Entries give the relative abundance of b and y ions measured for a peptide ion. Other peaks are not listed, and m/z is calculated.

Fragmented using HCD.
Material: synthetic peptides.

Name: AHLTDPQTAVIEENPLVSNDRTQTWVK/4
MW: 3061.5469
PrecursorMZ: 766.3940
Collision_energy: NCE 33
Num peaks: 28
147.113 12 y1
209.103 10 b2
246.181 9 y2
322.187 9 b3
382.190 7 b7 2+
432.261 5 y3
432.714 13 b8 2+
445.233 4 y11 3+
468.233 4 b9 2+
517.767 5 b10 2+
533.308 6 y4
538.262 37 b5
617.812 6 y10 2+
763.373 10 b7
767.401 100 y20 3+
772.415 35 y13 2+
829.436 11 y14 2+
864.421 9 b8
865.441 7 b16 2+
893.958 18 y15 2+
935.458 18 b9
958.479 20 y16 2+
958.492 20 b18 2+
1015.021 24 y17 2+
1015.513 32 b19 2+
1034.526 16 b10
1064.555 9 y18 2+
1234.617 11 y10

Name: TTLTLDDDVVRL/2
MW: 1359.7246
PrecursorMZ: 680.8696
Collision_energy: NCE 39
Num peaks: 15
132.102 1 y1
203.103 78 b2
288.203 23 y2
316.187 13 b3
387.271 18 y3
417.234 9 b4
486.340 75 y4
530.318 1 b5
601.367 65 y5
716.394 69 y6
831.421 100 y7
944.505 65 y8
1045.552 95 y9
1158.636 32 y10
1259.684 1 y11

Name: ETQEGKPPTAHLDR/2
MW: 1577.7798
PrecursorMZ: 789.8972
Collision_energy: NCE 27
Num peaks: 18
175.119 10 y1
359.156 3 b3
453.743 4 y8 2+
488.199 6 b4
517.791 2 y9 2+
540.289 2 y4
545.220 3 b5
546.301 3 y10 2+
611.326 3 y5
673.315 7 b6
674.852 7 y12 2+
725.376 4 y13 2+
770.368 3 b7
809.426 7 y7
906.479 100 y8
1091.596 11 y10
1220.638 4 y11
1404.675 7 b13

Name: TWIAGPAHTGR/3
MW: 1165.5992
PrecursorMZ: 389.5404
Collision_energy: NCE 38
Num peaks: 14
175.119 100 y1
232.140 9 y2
235.627 31 y4 2+
271.146 13 y5 2+
288.134 35 b2
319.672 56 y6 2+
333.188 46 y3
348.183 42 y7 2+
383.701 16 y8 2+
470.247 60 y4
541.284 48 y5
638.337 29 y6
695.358 45 y7
766.395 41 y8

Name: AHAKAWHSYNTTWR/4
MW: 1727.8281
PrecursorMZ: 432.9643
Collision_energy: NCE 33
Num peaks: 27
175.119 40 y1
209.103 73 b2
231.627 3 y3 2+
240.140 3 b5 2+
280.140 16 b3
282.150 1 y4 2+
297.152 2 b8 3+
351.507 1 b9 3+
361.198 100 y2
389.521 3 b10 3+
401.709 10 b7 2+
417.528 2 y9 3+
423.204 2 b11 3+
445.225 18 b8 2+
462.246 51 y3
479.272 2 b5
526.757 9 b9 2+
553.271 3 y13 3+
563.294 17 y4
583.778 13 b10 2+
625.789 2 y9 2+
634.302 3 b11 2+
665.352 2 b6
677.337 7 y5
802.411 2 b7
889.443 1 b8
927.432 1 y7

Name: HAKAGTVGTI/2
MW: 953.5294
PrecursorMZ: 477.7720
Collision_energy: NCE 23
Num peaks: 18
132.102 13 y1
209.103 35 b2
233.150 25 y2
290.171 13 y3
333.190 29 b7 2+
337.198 4 b3
361.701 10 b8 2+
408.235 4 b4
412.225 100 b9 2+
465.257 3 b5
547.309 2 y6
566.305 9 b6
618.346 3 y7
665.373 27 b7
722.394 20 b8
746.441 25 y8
817.478 27 y9
823.442 9 b9

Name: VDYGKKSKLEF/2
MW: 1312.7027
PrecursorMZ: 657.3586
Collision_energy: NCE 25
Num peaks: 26
166.086 3 y1
215.103 7 b2
295.129 5 y2
378.166 2 b3
408.213 2 y3
435.187 2 b4
440.269 1 y7 2+
453.756 2 b8 2+
468.779 3 y8 2+
510.298 6 b9 2+
536.308 2 y4
550.311 100 y9 2+
563.282 2 b5
574.819 70 b10 2+
607.824 18 y10 2+
623.340 5 y5
691.377 3 b6
751.435 9 y6
778.409 2 b7
879.530 2 y7
906.504 5 b8
936.551 7 y8
1019.588 10 b9
1099.615 4 y9
1148.631 1 b10
1214.642 1 y10

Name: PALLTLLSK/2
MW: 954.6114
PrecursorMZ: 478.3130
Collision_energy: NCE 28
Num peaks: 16
147.113 9 y1
169.097 92 b2
234.145 23 y2
282.181 41 b3
347.229 10 y3
394.268 1 y7 2+
395.265 11 b4
460.313 8 y4
496.313 5 b5
561.361 36 y5
609.397 9 b6
674.445 52 y6
722.481 4 b7
787.529 100 y7
809.513 1 b8
858.566 68 y8

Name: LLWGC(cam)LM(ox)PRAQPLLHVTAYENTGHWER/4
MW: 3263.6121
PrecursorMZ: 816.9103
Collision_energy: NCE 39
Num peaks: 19
175.119 100 y1
227.175 23 b2
304.162 10 y2
490.241 15 y3
572.294 8 b9 2+
627.300 19 y4
684.321 19 y5
720.368 7 b12 2+
785.369 13 y6
800.369 11 y13 2+
899.412 21 y7
1028.454 19 y8
1037.558 7 b18 2+
1191.518 24 y9
1262.555 25 y10
1363.603 54 y11
1439.729 9 b12
1462.671 18 y12
1599.730 7 y13